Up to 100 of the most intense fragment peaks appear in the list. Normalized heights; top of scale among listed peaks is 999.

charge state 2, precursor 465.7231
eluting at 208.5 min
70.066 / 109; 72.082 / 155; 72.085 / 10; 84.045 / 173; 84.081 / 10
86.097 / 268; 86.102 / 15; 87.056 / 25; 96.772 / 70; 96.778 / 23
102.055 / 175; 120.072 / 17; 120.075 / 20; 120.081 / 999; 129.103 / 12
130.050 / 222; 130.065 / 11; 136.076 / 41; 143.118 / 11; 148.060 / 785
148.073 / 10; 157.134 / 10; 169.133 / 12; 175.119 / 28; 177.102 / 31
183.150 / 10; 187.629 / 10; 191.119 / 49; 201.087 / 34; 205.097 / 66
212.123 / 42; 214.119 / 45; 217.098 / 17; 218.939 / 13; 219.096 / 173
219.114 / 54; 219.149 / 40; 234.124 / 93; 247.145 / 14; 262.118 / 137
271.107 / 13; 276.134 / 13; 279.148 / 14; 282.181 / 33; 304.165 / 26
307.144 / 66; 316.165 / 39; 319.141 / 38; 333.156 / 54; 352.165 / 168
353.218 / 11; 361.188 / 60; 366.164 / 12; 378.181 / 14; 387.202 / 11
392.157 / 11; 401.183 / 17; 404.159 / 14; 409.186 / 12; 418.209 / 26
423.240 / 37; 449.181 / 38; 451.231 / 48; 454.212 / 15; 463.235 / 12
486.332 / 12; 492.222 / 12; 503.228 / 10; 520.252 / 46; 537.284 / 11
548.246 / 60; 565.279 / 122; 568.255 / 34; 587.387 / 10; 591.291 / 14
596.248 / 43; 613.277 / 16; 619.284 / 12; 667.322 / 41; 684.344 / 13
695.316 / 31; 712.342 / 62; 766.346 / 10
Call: FGFVNFAE
Posterior probability: 0.98
PTMs: none; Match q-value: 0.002; Measured neutral mass: 929.432 Da; Specificity: one end was not made by the enzyme; Stretches of unproven order: F1-G2
Peak annotations: y1 (148.060), y2 (219.096), y3 (366.164), b2 (205.097), b3 (352.165), b4 (451.231), b5 (565.279), b6 (712.342), y1-H2O (130.050), y2-H2O (201.087), b5-NH3 (548.246), b6-NH3 (695.316), b7-NH3 (766.346), a2 (177.102), a4 (423.240), a5 (537.284), a6 (684.344), internal FA-CO (191.119), internal VN (214.119), internal FA (219.114), internal FV-CO (219.149), internal NF-CO (234.124), internal FV (247.145), internal NF (262.118), internal GFV (304.165), internal NFA (333.156), internal FVN (361.188), internal GFVN (418.209), imm. V (72.082), imm. E-H2O (84.045), imm. N (87.056), imm. E (102.055), imm. F (120.081)

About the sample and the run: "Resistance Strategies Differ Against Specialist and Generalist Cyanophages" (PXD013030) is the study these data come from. Sample conditions: organism: Synechococcus; treatment: cyanophage infection. Proteolysis: trypsin. These are HCD spectra acquired on Q Exactive.